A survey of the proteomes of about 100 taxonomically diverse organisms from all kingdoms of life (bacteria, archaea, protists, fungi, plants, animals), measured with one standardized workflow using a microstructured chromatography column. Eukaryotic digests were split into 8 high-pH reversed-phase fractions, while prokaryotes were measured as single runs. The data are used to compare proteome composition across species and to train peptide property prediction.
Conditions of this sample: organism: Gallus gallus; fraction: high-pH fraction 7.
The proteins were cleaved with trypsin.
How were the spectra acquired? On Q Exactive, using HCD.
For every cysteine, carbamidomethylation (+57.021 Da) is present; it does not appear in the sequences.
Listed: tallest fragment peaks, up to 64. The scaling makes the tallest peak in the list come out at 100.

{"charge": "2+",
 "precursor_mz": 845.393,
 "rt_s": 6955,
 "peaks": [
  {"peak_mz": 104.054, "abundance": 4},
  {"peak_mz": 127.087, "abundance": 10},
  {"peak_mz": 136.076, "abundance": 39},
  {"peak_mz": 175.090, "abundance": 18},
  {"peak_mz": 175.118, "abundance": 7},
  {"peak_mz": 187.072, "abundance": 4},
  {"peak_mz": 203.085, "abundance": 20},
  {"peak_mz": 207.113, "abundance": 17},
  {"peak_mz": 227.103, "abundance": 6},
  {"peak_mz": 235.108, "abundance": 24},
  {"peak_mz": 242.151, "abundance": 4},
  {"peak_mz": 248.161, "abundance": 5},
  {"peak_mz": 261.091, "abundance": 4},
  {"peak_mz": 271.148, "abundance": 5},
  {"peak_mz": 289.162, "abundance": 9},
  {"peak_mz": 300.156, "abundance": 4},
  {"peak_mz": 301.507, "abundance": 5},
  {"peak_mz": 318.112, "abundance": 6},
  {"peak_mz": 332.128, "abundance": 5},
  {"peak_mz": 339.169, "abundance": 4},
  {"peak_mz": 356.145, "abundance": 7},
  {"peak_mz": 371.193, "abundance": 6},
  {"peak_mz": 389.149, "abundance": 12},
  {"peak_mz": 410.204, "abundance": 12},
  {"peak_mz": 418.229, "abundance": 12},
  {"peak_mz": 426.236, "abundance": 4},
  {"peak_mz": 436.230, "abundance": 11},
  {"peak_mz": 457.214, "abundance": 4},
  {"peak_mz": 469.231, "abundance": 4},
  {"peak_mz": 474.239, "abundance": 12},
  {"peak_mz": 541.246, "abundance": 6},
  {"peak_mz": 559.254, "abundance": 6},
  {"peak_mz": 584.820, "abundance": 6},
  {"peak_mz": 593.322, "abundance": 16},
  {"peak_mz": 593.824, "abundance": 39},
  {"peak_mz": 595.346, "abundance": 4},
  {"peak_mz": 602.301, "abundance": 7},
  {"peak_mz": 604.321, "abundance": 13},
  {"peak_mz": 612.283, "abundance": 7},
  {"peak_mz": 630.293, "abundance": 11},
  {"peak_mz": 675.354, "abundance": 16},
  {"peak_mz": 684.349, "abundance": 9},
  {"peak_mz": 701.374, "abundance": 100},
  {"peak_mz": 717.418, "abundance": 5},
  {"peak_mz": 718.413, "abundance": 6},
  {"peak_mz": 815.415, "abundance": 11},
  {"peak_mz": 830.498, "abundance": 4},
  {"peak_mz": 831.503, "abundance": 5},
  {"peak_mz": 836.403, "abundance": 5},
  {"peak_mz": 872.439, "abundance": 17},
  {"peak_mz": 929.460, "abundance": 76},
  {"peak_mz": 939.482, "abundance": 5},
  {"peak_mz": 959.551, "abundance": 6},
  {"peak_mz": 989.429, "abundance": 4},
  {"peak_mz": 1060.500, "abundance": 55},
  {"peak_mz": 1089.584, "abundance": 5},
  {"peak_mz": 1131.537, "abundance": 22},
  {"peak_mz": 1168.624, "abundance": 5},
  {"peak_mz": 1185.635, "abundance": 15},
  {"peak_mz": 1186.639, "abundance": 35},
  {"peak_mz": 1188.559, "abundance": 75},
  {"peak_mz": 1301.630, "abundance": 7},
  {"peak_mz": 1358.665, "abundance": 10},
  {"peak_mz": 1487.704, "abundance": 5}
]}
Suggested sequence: AMEGLGAMGGNPPAFNR
Match probability: 0.99
Runners-up: nothing close
Modified residues: none; Bond coverage: 14 of 16; Peptide ends: one end was not made by the enzyme; Order not shown by the fragments: A1-M2, P13-A14
Fragment matches:
104.054 immonium M
175.090 a2+
175.118 y1+
187.072 internal-EG
203.085 b2+
242.151 internal-LGA
261.091 internal-ME
289.162 y2+
300.156 internal-EGL
318.112 internal-MEG
332.128 b3+
389.149 b4+
436.230 y3+
541.246 b6-H2O+
559.254 b6+
602.301 a7+
604.321 y5+
612.283 b7-H2O+
630.293 b7+
684.349 y6-NH3+
701.374 y6+
815.415 y7+
872.439 y8+
929.460 y9+
1060.500 y10+
1131.537 y11+
1188.559 y12+
1358.665 y14+
1487.704 y15+